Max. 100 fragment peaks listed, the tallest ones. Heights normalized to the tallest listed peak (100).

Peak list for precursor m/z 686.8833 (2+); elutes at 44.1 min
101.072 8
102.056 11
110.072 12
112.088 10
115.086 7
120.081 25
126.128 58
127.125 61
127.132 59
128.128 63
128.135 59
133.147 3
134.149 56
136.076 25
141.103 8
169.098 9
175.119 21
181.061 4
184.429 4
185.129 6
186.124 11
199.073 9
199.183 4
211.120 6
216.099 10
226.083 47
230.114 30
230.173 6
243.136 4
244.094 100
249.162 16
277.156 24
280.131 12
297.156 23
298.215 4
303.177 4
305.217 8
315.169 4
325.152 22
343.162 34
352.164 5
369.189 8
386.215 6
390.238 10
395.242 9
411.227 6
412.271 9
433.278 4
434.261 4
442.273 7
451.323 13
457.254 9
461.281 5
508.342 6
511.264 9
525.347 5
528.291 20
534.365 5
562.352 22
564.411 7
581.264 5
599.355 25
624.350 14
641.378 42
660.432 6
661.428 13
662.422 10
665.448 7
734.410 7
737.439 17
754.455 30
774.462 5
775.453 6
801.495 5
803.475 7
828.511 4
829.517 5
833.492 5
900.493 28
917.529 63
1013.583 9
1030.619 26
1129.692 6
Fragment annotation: 102.056 -> a1, 112.088 -> imm R-NH3, 136.076 -> imm Y, 185.129 -> internal LA, 216.099 -> a2, 226.083 -> b2-H2O, 230.114 -> y2, 244.094 -> b2, 249.162 -> internal IY-CO, 277.156 -> internal IY, 298.215 -> internal ILA, 315.169 -> a3, 325.152 -> b3-H2O, 343.162 -> b3, 369.189 -> y3-NH3, 386.215 -> y3, 390.238 -> internal IYI, 412.271 -> internal LAAR, 457.254 -> y4, 511.264 -> y5-NH3, 528.291 -> y5, 624.350 -> y6-NH3, 641.378 -> y6, 737.439 -> y7-NH3, 754.455 -> y7, 900.493 -> y8-NH3, 917.529 -> y8, 1013.583 -> y9-NH3, 1030.619 -> y9, 1129.692 -> y10
Peptide call: ENVIYILAARPN
Certainty: 0.99
Chemical formula: C62H101N17O18
Theoretical neutral mass: 1371.7510 Da
Protein's organism: Mus musculus
Specificity: one end was not made by the enzyme
Residues whose order the peaks leave open: E1-N2, P11-N12

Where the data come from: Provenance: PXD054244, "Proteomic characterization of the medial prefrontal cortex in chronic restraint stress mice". Species: Mus musculus. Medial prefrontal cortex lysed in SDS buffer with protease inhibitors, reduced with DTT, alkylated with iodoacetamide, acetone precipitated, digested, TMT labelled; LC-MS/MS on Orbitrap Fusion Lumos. Sample details: material: medial prefrontal cortex. The proteins underwent trypsin digestion. Which instrument? Orbitrap Fusion Lumos.